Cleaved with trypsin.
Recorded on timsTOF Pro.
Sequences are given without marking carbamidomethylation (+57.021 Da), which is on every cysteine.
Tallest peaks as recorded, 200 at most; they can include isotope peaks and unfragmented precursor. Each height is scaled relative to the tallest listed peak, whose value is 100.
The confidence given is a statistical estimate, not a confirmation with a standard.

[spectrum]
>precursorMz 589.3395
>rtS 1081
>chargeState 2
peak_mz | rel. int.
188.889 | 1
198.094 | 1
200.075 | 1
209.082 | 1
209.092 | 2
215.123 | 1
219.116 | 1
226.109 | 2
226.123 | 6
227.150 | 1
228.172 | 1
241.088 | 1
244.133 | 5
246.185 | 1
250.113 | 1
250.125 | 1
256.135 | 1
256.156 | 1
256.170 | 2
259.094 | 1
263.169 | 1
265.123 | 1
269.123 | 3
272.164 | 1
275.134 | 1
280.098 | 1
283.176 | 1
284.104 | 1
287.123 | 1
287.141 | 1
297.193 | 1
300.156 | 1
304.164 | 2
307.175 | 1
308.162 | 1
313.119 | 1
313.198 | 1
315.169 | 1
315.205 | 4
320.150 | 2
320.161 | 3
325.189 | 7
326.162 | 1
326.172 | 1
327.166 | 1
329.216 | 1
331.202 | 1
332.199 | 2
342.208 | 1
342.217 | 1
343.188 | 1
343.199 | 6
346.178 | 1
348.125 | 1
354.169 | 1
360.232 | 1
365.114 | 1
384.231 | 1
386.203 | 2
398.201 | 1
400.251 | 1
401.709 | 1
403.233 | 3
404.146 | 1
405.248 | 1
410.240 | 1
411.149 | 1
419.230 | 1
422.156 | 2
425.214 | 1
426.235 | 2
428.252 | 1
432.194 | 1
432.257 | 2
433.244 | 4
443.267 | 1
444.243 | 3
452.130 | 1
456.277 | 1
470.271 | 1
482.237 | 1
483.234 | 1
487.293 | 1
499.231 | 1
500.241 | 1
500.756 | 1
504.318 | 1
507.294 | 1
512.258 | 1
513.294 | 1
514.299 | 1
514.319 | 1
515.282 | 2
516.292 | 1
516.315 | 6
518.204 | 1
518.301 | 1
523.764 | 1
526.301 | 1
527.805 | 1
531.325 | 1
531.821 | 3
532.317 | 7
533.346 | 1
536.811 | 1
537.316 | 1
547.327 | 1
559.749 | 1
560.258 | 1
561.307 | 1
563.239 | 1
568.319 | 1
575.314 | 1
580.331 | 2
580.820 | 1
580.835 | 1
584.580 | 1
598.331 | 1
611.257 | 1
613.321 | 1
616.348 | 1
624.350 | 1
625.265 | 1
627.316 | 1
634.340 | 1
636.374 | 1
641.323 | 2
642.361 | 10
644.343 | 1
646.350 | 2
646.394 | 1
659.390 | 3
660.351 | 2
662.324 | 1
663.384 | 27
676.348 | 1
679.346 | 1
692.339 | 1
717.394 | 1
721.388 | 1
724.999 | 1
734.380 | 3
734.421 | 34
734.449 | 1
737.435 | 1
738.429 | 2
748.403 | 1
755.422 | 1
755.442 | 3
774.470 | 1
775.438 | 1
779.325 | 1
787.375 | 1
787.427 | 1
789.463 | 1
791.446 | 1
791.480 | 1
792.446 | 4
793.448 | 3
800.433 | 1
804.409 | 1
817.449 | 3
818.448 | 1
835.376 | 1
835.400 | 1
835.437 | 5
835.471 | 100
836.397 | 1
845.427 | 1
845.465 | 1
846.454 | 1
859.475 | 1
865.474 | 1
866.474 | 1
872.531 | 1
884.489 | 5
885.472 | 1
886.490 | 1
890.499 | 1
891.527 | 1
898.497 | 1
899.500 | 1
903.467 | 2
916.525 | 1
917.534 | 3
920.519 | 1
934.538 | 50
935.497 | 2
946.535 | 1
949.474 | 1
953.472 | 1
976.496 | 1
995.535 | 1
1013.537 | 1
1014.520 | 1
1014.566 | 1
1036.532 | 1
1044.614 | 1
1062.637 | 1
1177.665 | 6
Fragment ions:
ion	m/z
y2+ +ER	304.164
y3+ +V	403.233
y4+ +I	516.315
y5+ +F	663.384
y5++	332.199
y6+ +A	734.421
y7+ +T	835.471
y8+ +V	934.538
y9+ +K	1062.637
y9++	531.821
b2+ +DK	244.133
b3+ +V	343.199
b4+ +T	444.243
b5+ +A	515.282
b7+ +FI	775.438
y3-NH3+	386.203
y6-NH3+	717.394
y8-H2O+	916.525
y9-H2O+	1044.614
b2-H2O+	226.123
b3-H2O+	325.189
b3-NH3+	326.172
b4-H2O+	426.235
b6-H2O+	644.343
a3+	315.205
p-H2O++	580.331
p-NH3++	580.820
p+	1177.665
int KV	228.172
int VTA	272.164
int TAF	320.161
int KVT	329.216
int FIV	360.232
int VTAF	419.230
int TAFI	433.244
p-H2O++ isotope	580.835
Candidate peptides: {"DKVTAFIVER": "90%"}
Chemical formula: C53H88N14O16 | Matched intensity: 62% | Stretches of unproven order: E9-R10